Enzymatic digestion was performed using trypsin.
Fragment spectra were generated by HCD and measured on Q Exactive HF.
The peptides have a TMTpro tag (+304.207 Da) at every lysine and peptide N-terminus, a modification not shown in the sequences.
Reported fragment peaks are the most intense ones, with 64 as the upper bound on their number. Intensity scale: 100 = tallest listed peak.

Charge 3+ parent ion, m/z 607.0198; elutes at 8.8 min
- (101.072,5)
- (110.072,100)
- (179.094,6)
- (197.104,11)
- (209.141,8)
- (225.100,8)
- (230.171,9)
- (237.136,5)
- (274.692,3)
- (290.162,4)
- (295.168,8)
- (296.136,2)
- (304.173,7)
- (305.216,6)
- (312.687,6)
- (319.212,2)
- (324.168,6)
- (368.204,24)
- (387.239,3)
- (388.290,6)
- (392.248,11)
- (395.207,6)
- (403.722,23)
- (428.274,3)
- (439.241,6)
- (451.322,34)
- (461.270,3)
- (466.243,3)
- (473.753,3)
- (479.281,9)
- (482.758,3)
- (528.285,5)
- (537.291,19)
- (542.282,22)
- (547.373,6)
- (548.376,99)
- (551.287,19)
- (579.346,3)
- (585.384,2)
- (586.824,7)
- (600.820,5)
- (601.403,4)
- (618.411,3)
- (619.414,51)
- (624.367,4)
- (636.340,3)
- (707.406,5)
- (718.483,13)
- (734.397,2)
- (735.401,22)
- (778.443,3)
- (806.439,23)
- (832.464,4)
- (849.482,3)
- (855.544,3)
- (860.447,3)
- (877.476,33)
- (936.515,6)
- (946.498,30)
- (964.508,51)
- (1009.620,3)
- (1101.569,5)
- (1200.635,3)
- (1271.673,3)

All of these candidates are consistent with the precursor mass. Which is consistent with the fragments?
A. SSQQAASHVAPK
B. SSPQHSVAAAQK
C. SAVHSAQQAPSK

Candidate A: SSQQAASHVAPK. Looking at matched b and y ions, we get 19 for A, 3 for B and 2 for C.

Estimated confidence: high, 99%
Ions assigned: 101.07 = Q immonium; 110.07 = H immonium; 197.10 = internal SH-CO; 209.14 = internal HV-CO; 225.10 = internal SH; 237.14 = internal HV; 274.69 = y2++; 296.14 = internal ASH; 305.22 = whole tag; 324.17 = internal SHV; 392.25 = b1; 395.21 = internal ASHV; 428.27 = y5++; 451.32 = y1; 461.27 = b2-H2O; 479.28 = b2; 542.28 = b8-H2O++; 548.38 = y2; 551.29 = b8++; 579.35 = a3; 600.82 = b9++; 601.40 = y3-H2O; 619.41 = y3; 636.34 = b10++; 707.41 = a4; 718.48 = y4; 735.40 = b4; 778.44 = a5; 806.44 = b5; 849.48 = a6; 855.54 = y5; 860.45 = b6-NH3; 877.48 = b6; 936.52 = a7; 946.50 = b7-H2O; 964.51 = b7; 1101.57 = b8; 1200.64 = b9; 1271.67 = b10